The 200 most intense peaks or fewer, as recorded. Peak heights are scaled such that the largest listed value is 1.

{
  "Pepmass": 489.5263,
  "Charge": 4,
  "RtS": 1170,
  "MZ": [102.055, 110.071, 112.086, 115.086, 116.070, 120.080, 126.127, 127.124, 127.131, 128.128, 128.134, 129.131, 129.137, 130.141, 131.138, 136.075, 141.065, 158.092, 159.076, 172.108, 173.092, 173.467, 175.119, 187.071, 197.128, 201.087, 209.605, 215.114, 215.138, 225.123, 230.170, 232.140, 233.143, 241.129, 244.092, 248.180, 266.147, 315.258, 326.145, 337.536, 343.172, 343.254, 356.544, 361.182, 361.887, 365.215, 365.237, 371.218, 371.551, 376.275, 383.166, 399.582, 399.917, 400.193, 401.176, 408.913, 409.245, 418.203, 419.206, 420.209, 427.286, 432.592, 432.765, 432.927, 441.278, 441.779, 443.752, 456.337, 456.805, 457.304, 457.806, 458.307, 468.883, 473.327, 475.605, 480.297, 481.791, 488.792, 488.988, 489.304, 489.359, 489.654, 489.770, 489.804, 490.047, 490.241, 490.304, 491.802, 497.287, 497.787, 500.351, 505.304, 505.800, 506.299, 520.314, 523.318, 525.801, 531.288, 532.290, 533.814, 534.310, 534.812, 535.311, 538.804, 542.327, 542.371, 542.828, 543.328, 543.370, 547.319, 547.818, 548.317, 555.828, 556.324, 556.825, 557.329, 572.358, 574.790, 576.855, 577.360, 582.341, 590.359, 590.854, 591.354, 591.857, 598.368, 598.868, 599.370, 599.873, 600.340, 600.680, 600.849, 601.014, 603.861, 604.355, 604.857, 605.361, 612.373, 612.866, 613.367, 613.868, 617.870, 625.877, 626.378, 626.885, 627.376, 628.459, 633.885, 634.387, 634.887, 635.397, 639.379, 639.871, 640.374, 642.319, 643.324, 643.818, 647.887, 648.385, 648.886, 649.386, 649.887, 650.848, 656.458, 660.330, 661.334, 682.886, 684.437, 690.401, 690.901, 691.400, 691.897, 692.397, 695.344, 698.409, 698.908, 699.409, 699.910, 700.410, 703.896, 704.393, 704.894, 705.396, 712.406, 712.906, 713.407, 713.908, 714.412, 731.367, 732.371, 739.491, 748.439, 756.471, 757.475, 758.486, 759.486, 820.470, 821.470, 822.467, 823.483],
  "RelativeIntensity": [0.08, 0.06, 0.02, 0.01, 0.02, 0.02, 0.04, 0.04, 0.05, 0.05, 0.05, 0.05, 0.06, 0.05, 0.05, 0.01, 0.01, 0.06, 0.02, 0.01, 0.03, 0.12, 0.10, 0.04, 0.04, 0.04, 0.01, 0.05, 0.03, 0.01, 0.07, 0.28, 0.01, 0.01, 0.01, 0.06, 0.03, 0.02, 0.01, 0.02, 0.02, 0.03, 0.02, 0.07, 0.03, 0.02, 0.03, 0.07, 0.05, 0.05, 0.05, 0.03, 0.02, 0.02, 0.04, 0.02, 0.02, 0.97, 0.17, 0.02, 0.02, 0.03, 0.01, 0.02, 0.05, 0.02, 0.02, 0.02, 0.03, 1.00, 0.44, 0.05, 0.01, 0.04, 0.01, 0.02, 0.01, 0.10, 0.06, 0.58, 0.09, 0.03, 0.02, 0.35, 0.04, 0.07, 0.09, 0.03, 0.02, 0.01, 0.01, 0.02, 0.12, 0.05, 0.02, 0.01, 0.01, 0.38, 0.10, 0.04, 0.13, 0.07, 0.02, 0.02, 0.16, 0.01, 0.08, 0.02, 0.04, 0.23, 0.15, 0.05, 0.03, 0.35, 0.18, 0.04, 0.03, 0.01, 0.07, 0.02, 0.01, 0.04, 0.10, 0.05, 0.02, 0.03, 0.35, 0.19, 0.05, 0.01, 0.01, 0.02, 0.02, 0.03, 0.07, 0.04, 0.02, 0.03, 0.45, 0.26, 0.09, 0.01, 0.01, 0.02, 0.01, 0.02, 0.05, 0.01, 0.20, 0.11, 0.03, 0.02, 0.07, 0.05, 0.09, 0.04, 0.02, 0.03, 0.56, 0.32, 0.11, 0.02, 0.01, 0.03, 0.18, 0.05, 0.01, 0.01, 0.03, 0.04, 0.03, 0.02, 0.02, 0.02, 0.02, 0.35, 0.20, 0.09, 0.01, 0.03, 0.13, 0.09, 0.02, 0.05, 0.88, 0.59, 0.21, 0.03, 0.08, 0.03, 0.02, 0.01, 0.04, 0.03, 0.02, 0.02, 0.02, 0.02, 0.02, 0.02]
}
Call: [+229.1629]-RRPIEETLAEIGEGR (confident, 99%)
Monoisotopic mass: 1954.0799 Da | Error: -1.9 ppm | Cleavages seen: 11 of 14 | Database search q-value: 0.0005 | Order not fixed by the main ion series: R1-R2, P3-E5
What each peak is:
  102.06 imm(E)
  112.09 imm(R-NH3)
  126.13 reporter
  127.12 reporter
  127.13 reporter
  128.13 reporter
  128.13 reporter
  129.13 reporter
  129.14 reporter
  130.14 reporter
  131.14 reporter
  158.09 y1-NH3
  159.08 int. GE-CO
  173.09 int. AE-CO
  175.12 y1
  187.07 int. GE
  197.13 int. TL-H2O
  201.09 int. AE
  209.61 y4++
  215.11 y2-NH3
  215.14 int. TL
  230.17 tag ion
  232.14 y2
  233.14 y2 isotope
  244.09 int. GEG
  266.15 y5++
  337.54 b6+++
  343.17 y3-H2O
  361.18 y3
  371.22 b7+++
  371.55 b7+++ isotope
  400.19 y4-H2O
  401.18 y4-NH3
  408.91 b8+++
  409.25 b8+++ isotope
  418.20 y4
  419.21 y4 isotope
  420.21 y4 2nd isotope
  432.59 b9+++
  432.77 b5-NH3++
  432.93 b9+++ isotope
  441.28 b5++
  441.78 b5++ isotope
  475.61 b10+++
  497.29 b6-NH3++
  497.79 b6-NH3++ isotope
  505.80 b6++
  506.30 b6++ isotope
  531.29 y5
  532.29 y5 isotope
  542.37 b2
  547.32 b7-H2O++
  547.82 b7-H2O++ isotope
  548.32 b7-H2O++ 2nd isotope
  556.32 b7++
  556.83 b7++ isotope
  557.33 b7++ 2nd isotope
  603.86 b8-H2O++
  604.36 b8-NH3++
  604.86 b8-NH3++ isotope
  605.36 b8-NH3++ 2nd isotope
  612.87 b8++
  613.37 b8++ isotope
  613.87 b8++ 2nd isotope
  639.38 b9-H2O++
  639.87 b9-NH3++
  640.37 b9-NH3++ isotope
  642.32 y6-H2O
  643.32 y6-H2O isotope
  648.39 b9++
  648.89 b9++ isotope
  649.39 b9++ 2nd isotope
  649.89 b9++ 3rd isotope
  660.33 y6
  661.33 y6 isotope
  703.90 b10-H2O++
  704.39 b10-NH3++
  704.89 b10-NH3++ isotope
  705.40 b10-NH3++ 2nd isotope
  712.91 b10++
  713.41 b10++ isotope
  713.91 b10++ 2nd isotope
  714.41 b10++ 3rd isotope
  731.37 y7
  732.37 y7 isotope

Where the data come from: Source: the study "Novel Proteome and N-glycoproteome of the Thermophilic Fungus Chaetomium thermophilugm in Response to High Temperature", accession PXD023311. In terms of species, the sample is from Thermochaetoides thermophila. Experimental condition: strain: CGMCC 3.17990; material: mycelium; medium: CCM medium; time: 3 days growth; temperature: 30, 50 and 55 °C mixed in one TMT set; fraction: 16. Digestion of the proteins employed trypsin. Mass spectrometer: Q Exactive Plus. Fragmentation method: HCD.